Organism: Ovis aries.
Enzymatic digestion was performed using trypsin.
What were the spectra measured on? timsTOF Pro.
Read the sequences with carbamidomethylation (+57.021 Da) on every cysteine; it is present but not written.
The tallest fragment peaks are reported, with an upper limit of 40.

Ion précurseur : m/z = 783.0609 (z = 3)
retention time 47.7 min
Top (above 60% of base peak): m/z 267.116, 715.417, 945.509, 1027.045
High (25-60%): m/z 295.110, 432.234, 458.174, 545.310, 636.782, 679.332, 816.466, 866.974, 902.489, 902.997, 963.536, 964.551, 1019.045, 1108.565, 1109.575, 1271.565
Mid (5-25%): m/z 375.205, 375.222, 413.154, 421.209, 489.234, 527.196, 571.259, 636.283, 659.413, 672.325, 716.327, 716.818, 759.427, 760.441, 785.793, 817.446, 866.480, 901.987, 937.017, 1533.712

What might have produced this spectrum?
#1 MYYSAVDPTKDIFTGLIGPMK [99%]

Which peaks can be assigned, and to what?
375.205 (y3) | 432.234 (y4) | 545.310 (y5) | 715.417 (y7) | 816.466 (y8) | 963.536 (y9) | 759.427 (y14(2+)) | 866.480 (y16(2+)) | 901.987 (y17(2+)) | 945.509 (y18(2+)) | 1027.045 (y19(2+)) | 1108.565 (y20(2+)) | 295.110 (b2) | 458.174 (b3) | 1271.565 (b11) | 636.283 (b11(2+)) | 527.196 (b4-H2O) | 267.116 (a2) | 421.209 (internal YSAV) | 902.489 (y17(2+) 13C) | 902.997 (y17(2+) 13C2)

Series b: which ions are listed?
b2, b3 and b11.